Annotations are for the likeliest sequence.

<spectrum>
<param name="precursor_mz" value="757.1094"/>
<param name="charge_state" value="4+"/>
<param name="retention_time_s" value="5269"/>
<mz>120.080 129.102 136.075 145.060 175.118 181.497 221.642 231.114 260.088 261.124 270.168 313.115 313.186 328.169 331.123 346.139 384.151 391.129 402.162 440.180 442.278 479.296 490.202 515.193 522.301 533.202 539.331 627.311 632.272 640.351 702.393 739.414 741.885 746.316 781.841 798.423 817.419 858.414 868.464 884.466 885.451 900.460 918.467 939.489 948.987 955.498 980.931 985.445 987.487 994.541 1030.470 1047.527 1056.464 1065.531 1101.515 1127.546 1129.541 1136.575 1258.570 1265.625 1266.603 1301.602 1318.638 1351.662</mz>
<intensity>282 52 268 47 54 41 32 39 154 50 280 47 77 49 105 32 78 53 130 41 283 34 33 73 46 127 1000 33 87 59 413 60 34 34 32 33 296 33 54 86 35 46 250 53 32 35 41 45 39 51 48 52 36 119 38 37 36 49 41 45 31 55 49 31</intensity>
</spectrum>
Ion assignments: 175.12 y1 +R, 442.28 y4 +PLG, 221.64 y4++, 539.33 y5 +P, 270.17 y5++, 702.39 y6 +Y, 817.42 y7 +D, 918.47 y8 +T, 1065.53 y9 +F, 1136.58 y10 +A, 1265.63 y11 +E, 145.06 b2 +SG, 260.09 b3 +D, 331.12 b4 +A, 402.16 b5 +A, 533.20 b6 +M, 632.27 b7 +V, 746.32 b8 +N, 781.84 b15++, 522.30 y5-NH3, 900.46 y8-H2O, 1047.53 y9-H2O, 313.12 b4-H2O, 384.15 b5-H2O, 515.19 b6-H2O, 231.11 internal MV, 261.12 internal YP, 313.19 internal PSK, 120.08 imm F, 136.08 imm Y
Call: SGDAAMVNMEPSKPM[Oxidation]VVEAFTDYPPLGR
Posterior probability: 55%
Other possibilities: SGDAAMVNM[Oxidation]EPSKPMVVEAFTDYPPLGR (40%)
Source protein: Elongation factor 1-alpha (TGME49_286420, A0A125YKL3) | Observed mass: 3024.408 Da

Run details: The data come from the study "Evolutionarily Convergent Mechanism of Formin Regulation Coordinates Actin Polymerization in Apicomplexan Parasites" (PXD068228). Sample species: Toxoplasma gondii ME49. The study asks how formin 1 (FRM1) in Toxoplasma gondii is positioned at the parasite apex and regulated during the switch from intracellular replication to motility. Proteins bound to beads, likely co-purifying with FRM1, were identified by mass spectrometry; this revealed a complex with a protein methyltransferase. Conditions of this sample: strain: ME49; extract: in-gel tryptic digest. The proteins were cleaved with trypsin. MS used: Orbitrap Eclipse.